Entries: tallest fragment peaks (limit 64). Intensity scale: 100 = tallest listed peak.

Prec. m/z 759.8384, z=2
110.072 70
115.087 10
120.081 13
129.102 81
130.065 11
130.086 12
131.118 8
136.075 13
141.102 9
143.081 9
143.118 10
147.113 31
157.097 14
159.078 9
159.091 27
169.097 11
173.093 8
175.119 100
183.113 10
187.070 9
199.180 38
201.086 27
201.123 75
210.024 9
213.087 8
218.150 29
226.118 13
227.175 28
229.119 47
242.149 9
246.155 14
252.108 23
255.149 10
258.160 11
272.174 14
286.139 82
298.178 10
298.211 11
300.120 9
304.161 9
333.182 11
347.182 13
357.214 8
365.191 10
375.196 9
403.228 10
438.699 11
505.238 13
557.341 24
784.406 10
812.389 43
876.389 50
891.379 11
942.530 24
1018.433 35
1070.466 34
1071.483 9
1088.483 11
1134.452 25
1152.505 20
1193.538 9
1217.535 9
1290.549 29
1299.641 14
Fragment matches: y1 at 175.119, y7 at 876.389, y7^2 at 438.699, y9 at 1134.452, y11 at 1290.549, b2 at 229.119, b3 at 286.139, y7-CH4SO at 812.389, y9-CH4SO at 1070.466, a2 at 201.123
Best hit: DLGVEEPVNM(ox)EDR (confidence 90%)
Modifications: oxidation on M10; Chemical formula: C61H99N17O26S; Precursor mass error: -3.0 ppm; Cleavages seen: 5 of 12; From protein: NAD-dependent epimerase/dehydratase domain-containing protein (PANT1444_LOCUS4443, A0A7S0HGG7); Neutral mass: 1517.662 Da; Order not fixed by the main ion series: D1-L2, P7-D12

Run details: The material is from Phaeocystis antarctica. Digestion enzyme: trypsin. The spectra were recorded on Q Exactive.